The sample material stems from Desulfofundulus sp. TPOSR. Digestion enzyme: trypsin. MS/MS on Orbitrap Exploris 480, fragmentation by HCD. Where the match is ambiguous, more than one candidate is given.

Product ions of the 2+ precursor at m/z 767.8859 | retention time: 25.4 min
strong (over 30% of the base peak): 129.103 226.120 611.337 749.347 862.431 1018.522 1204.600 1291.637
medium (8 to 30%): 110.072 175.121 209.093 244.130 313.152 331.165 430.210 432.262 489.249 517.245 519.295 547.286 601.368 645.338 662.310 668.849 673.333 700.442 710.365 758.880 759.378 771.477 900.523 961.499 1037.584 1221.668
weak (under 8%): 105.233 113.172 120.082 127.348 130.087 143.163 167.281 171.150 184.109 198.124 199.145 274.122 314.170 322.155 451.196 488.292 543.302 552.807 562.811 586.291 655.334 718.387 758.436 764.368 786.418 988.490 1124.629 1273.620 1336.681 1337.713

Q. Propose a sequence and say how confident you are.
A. DKSWGVISDDGSIR (99%)

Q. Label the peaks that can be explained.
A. {"175.12": "y1", "226.12": "b2-H2O", "244.13": "b2", "274.12": "internal SW", "313.15": "b3-H2O", "331.17": "b3", "430.21": "internal SWGV", "432.26": "y4", "489.25": "a4", "517.25": "b4", "547.29": "y5", "645.34": "a6", "662.31": "y6", "673.33": "b6", "710.37": "y13 2+", "749.35": "y7", "758.88": "precursor-H2O 2+", "759.38": "precursor-NH3 2+", "786.42": "b7", "862.43": "y8", "961.50": "y9", "988.49": "b9", "1018.52": "y10", "1204.60": "y11", "1273.62": "y12-H2O", "1291.64": "y12"}

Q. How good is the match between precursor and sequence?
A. We calculate m/z 767.8784, so the error is +9.7 ppm.

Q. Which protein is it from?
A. Uncharacterized protein (SAMN02745219_03191, A0A1M6LMI8, Desulfofundulus thermosubterraneus), residues 847 to 860.

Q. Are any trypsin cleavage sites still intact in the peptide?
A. The missed-cleavage count is 1, with no cut after K2.